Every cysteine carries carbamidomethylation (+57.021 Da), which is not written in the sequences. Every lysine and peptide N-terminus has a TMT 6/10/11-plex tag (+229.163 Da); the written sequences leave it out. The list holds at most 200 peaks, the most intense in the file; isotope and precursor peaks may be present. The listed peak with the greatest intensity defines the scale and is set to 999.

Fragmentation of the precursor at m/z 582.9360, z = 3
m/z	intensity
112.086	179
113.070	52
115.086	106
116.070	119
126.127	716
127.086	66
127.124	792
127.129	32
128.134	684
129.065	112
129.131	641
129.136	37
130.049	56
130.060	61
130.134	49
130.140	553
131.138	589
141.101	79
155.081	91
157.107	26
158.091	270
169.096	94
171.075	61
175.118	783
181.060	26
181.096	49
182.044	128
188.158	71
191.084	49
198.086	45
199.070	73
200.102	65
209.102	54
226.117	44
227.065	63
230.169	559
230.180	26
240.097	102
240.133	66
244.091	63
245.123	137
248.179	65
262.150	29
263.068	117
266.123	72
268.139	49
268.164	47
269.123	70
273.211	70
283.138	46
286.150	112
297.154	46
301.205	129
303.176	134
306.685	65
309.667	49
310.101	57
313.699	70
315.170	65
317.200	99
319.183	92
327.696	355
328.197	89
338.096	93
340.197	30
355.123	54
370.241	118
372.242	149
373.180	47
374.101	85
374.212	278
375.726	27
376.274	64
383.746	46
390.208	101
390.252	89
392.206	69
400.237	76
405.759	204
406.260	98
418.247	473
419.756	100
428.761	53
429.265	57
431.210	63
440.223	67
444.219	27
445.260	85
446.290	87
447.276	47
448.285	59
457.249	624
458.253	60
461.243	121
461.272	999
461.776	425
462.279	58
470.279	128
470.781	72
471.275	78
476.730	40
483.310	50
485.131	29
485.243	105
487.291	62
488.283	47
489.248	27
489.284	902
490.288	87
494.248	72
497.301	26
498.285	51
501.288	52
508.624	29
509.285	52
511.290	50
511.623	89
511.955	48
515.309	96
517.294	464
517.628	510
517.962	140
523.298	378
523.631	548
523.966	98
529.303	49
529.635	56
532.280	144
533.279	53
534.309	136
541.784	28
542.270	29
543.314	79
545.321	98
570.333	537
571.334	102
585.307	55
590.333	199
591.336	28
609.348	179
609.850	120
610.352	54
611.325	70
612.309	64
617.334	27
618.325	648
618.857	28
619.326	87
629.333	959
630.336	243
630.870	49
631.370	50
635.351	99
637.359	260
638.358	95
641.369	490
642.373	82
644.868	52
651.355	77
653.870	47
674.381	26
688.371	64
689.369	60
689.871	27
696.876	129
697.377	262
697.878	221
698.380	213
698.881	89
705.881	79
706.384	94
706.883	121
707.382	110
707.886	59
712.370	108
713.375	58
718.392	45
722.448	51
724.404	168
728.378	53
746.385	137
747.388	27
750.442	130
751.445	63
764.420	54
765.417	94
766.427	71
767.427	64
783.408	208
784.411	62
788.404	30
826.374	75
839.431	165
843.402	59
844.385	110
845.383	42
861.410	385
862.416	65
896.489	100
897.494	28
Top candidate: STAEQDM[+15.9949]ALT[+79.9663]AQR - almost certain
Modified residues: oxidation on M7 and phosphorylation on T10
Formula: C64[13C]4H117N19[15N]O29PS
Share of listed intensity explained: 42%
Cleavages seen: 9 of 12
Organism: Chlamydomonas reinhardtii
Stretches of unproven order: M7-T10
Assigned peaks:
ion	m/z
immonium R-NH3	112.086
reporter ion	126.127
reporter ion	127.124
reporter ion	127.129
reporter ion	128.134
reporter ion	129.131
reporter ion	129.136
reporter ion	130.134
reporter ion	130.140
reporter ion	131.138
y1-H2O	157.107
y1-NH3	158.091
y1	175.118
tag ion	230.169
y2-NH3	286.150
y2	303.176
b1	317.200
y3	374.212
a2	390.252
b2-H2O	400.237
b2	418.247
y4-H3PO4	457.249
y4-H3PO4 M+1	458.253
b3-H2O	471.275
b3	489.284
b3 M+1	490.288
y5-H3PO4	570.333
y5-H3PO4 M+1	571.334
a4	590.333
a4 M+1	591.336
b4	618.325
b4 M+1	619.326
y6-H3PO4	641.369
y6-H3PO4 M+1	642.373
a5	718.392
b5-H2O	728.378
b5	746.385
b5 M+1	747.388
y7-H3PO4	788.404
b6-H2O	843.402
b6-NH3	844.385
b6-NH3 M+1	845.383
b6	861.410
b6 M+1	862.416

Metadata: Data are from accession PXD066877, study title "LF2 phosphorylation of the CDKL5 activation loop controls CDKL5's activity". In terms of species, the sample is from Chlamydomonas reinhardtii. Sample conditions: method: TMT 6-plex, Q Exactive Plus. Peptides were produced with trypsin as the protease. The method of fragmentation was HCD.